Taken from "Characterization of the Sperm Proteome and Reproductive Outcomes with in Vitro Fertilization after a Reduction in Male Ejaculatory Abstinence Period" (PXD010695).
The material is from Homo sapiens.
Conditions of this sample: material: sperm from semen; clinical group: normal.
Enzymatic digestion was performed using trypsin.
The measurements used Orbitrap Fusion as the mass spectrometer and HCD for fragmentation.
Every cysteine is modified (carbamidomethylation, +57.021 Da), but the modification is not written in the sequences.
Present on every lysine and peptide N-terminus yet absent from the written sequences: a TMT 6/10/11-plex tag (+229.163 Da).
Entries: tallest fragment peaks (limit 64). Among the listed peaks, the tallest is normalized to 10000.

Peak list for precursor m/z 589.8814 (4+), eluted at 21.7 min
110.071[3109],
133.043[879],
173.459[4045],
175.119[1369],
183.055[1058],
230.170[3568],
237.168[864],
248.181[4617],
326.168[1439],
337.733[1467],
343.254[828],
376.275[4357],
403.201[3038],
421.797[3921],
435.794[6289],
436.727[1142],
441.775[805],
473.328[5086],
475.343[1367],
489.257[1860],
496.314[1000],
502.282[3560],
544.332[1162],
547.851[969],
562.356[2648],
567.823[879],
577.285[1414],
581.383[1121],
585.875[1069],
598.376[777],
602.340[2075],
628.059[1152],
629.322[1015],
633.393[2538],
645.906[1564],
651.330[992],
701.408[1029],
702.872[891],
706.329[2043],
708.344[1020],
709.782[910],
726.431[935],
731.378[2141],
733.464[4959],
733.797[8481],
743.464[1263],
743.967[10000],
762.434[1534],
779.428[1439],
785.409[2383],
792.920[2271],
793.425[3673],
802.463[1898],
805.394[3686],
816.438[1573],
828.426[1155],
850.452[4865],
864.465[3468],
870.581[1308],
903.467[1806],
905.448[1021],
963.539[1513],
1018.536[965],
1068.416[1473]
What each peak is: intact tag = 230.17, int(PVE) = 326.17, b2^2 = 337.73, y1 = 376.28, b4^2 = 435.79, y2 = 475.34, y9^3 = 496.31, y6^2 = 581.38, b7^2 = 598.38, b11^3 = 628.06, y7^2 = 645.91, y9^2 = 743.97, b4 = 870.58
Peptide: KSPVPVETLKDVK (99%)
Mods: only the fixed ones | Formula: C97[13C]16H194N20[15N]4O28 | Theoretical neutral mass: 2355.4913 Da | Error: +2.2 ppm | Bonds covered: 6 of 12 | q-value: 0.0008 | Protein match: Leucine-rich repeat flightless-interacting protein 1 (LRRFIP1, Q32MZ4) | Taxon: Homo sapiens | Neutral mass: 2355.496 Da | Residues the ladder does not order: K1-S2, P3-V4, P5-V6, T8-D11